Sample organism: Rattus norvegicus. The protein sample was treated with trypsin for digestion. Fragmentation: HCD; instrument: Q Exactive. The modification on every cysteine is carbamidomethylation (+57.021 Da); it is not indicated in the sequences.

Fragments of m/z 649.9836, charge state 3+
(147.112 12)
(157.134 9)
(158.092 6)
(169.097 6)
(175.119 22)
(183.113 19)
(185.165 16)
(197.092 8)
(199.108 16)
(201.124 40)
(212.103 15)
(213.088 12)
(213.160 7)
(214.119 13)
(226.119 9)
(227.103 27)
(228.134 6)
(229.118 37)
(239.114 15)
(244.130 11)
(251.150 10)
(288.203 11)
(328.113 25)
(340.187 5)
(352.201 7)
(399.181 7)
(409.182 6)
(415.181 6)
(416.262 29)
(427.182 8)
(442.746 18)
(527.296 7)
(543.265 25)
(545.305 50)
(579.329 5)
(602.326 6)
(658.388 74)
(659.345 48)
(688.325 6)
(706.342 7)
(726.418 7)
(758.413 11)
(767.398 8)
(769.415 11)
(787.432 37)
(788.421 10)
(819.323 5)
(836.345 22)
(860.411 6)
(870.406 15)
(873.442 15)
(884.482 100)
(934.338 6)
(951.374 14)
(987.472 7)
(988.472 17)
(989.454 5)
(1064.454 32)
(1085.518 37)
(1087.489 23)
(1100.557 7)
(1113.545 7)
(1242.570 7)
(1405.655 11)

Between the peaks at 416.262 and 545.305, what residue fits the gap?
Here the gap is 129.043, a match for glutamate (E) with its residue mass of 129.043.

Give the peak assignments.
175.119 = y1, 288.203 = y2, 416.262 = y3, 545.305 = y4, 658.388 = y5, 787.432 = y6, 884.482 = y7, 442.746 = y7^2+, 1113.545 = y9, 1405.655 = y11, 860.411 = y14^2+, 229.118 = b2, 415.181 = b4, 706.342 = b6, 1064.454 = b9, 158.092 = y1-NH3, 527.296 = y4-H2O, 769.415 = y6-H2O, 688.325 = b6-H2O, 201.124 = a2, 199.108 = int(PE-CO), 213.088 = int(DP), 227.103 = int(PE), 244.130 = int(DK), 340.187 = int(PEL)

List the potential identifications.
LDADKYENDPELEQIR
ID confidence: 0.99
Likely also present: VNPDDVGGEALGR, 2+, precursor 649.82. Ions: 214.119 = b2, 602.326 = y6, 659.345 = y7, 758.413 = y8, 873.442 = y9, 988.472 = y10, 1085.518 = y11